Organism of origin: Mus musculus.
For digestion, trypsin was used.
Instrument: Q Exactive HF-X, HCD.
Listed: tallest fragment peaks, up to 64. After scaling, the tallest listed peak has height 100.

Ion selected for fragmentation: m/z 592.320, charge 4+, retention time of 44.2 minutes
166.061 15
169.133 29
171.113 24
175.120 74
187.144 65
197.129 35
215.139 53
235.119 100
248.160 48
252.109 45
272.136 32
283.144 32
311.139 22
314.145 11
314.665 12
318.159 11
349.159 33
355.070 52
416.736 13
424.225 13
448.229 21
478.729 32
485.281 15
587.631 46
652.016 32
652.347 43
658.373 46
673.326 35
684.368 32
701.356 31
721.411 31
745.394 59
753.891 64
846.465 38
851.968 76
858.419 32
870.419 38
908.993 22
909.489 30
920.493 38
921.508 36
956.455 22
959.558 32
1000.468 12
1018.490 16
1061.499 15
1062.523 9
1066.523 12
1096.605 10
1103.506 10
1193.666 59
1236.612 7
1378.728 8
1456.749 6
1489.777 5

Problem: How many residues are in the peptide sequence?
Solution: 22 residues in total.

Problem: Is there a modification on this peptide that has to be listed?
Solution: No modifications to list.

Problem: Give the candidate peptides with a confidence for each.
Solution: ITTPHNPVQGQPHLNGISNITK - very high

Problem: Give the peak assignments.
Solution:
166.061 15 n/a
169.133 29 n/a
171.113 24 GI internal
175.120 74 n/a
187.144 65 a2
197.129 35 b2-H2O
215.139 53 b2
235.119 100 PH internal
248.160 48 y2
252.109 45 HN internal
272.136 32 n/a
283.144 32 n/a
311.139 22 n/a
314.145 11 QGQ internal
314.665 12 n/a
318.159 11 n/a
349.159 33 PHN internal
355.070 52 n/a
416.736 13 n/a
424.225 13 n/a
448.229 21 HNPV internal
478.729 32 n/a
485.281 15 n/a
587.631 46 n/a
652.016 32 y18^3
652.347 43 y12-H2O^2
658.373 46 y6-NH3
673.326 35 n/a
684.368 32 y19^3
701.356 31 n/a
721.411 31 n/a
745.394 59 y14-NH3^2
753.891 64 y14^2
846.465 38 y8
851.968 76 y16^2
858.419 32 n/a
870.419 38 n/a
908.993 22 y17^2
909.489 30 y17^2 M+1
920.493 38 n/a
921.508 36 n/a
956.455 22 n/a
959.558 32 y9
1000.468 12 n/a
1018.490 16 n/a
1061.499 15 n/a
1062.523 9 n/a
1066.523 12 n/a
1096.605 10 y10
1103.506 10 n/a
1193.666 59 y11
1236.612 7 n/a
1378.728 8 y13
1456.749 6 n/a
1489.777 5 y14-NH3

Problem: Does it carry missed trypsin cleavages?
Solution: No site was missed.

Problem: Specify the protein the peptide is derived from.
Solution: Poly(A) polymerase gamma (Papolg, Q6PCL9), residues 621 to 642.